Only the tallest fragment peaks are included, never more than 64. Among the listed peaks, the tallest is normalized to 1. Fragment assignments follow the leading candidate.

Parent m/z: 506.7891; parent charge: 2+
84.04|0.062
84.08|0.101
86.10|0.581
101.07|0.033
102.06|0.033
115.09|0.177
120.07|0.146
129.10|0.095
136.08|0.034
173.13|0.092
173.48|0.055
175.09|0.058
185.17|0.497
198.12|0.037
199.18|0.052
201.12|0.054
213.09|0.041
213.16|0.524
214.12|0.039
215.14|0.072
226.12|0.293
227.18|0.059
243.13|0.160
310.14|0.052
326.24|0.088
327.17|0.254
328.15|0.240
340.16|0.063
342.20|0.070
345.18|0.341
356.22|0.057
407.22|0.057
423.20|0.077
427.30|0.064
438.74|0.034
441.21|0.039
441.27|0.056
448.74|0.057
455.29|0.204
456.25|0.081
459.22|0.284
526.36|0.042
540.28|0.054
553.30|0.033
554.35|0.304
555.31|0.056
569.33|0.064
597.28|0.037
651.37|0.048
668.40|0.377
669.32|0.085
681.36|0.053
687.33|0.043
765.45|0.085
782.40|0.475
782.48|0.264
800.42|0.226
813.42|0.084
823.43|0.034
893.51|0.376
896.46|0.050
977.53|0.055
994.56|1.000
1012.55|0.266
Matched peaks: {"86.10": "immonium L/I", "213.16": "b2", "185.17": "a2", "782.40": "y7-H2O", "668.40": "b6", "893.51": "b8", "345.18": "y3", "554.35": "b5", "226.12": "internal-PQ", "459.22": "y4", "327.17": "y3-H2O", "328.15": "y3-NH3", "800.42": "y7", "455.29": "b4", "243.13": "internal-IE", "120.07": "y1", "326.24": "b3", "669.32": "y6-H2O", "765.45": "b7", "456.25": "internal-IEVN", "215.14": "internal-IE-CO", "342.20": "internal-IEV", "427.30": "a4", "340.16": "internal-NPQ", "84.04": "immonium E-H2O", "227.18": "internal-LI", "356.22": "internal-LIE", "540.28": "y5-H2O", "199.18": "internal-LI-CO", "651.37": "b6-NH3", "687.33": "y6", "526.36": "a5", "214.12": "internal-VN", "441.21": "y4-H2O", "198.12": "internal-PQ-CO", "101.07": "immonium Q", "102.06": "y1-H2O"}
Putative IDs:
1. VLIEVNPQT: 0.99
PTMs: none
Error: +3.5 ppm
Intensity explained: 68%
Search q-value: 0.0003
From protein: Ribosomal RNA small subunit methyltransferase NEP1 (EMG1, Q92979)
Protein positions: 116-124
Observed mass: 1011.564 Da

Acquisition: The biological material was derived from Homo sapiens. Sample details: run type: fraction series; strain: SK-N-MC expressing HLA-A*02:01; material: cells; health: Ewing sarcoma; treatment: untreated; extract: HLA class I peptides (bb7.2 immunoprecipitation); fraction: 6. Protease: none. Data acquired on Orbitrap Fusion.